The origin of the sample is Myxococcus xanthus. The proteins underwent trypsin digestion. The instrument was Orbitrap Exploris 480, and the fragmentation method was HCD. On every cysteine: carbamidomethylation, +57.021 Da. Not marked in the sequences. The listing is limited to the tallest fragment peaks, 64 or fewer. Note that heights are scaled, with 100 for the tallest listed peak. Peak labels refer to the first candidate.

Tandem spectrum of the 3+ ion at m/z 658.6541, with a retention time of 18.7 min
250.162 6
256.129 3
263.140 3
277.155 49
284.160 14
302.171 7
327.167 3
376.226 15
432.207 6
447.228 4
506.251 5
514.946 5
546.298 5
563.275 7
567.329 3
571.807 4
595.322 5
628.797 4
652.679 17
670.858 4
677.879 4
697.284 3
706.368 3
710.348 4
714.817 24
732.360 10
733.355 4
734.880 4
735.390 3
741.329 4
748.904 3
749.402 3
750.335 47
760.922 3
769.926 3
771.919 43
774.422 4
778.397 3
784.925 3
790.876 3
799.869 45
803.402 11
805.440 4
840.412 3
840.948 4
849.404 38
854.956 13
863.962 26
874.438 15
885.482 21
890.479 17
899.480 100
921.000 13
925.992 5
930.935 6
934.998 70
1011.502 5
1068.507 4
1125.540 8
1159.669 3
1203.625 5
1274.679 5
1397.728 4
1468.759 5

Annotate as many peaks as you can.
447.23 [y4]; 546.30 [y5]; 732.36 [y7]; 803.40 [y8]; 874.44 [y9]; 1011.50 [y10]; 506.25 [y10++]; 1068.51 [y11]; 1125.54 [y12]; 563.28 [y12++]; 628.80 [y13++]; 714.82 [y15++]; 750.34 [y16++]; 930.94 [y19++]; 277.16 [b2]; 376.23 [b3]; 849.40 [b8]; 799.87 [b17++]; 741.33 [y16-H2O++]; 840.41 [y18-H2O++]; 790.88 [b17-H2O++]; 263.14 [internal YV]

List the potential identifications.
LYVVADGMGGHAAGEVASNR
Match confidence: firm, 99%

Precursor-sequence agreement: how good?
The m/z calculates to 658.6548, so the error is -1.0 ppm.

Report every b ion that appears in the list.
b2, b3, b8 and b17.

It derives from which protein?
Protein phosphatase (BHS09_21690, A0AAE6G1P6), residues 35 to 54 (other genes whose proteins hold it: 1).

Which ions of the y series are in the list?
y4, y5, y7, y8, y9, y10, y11, y12, y13, y15, y16 and y19.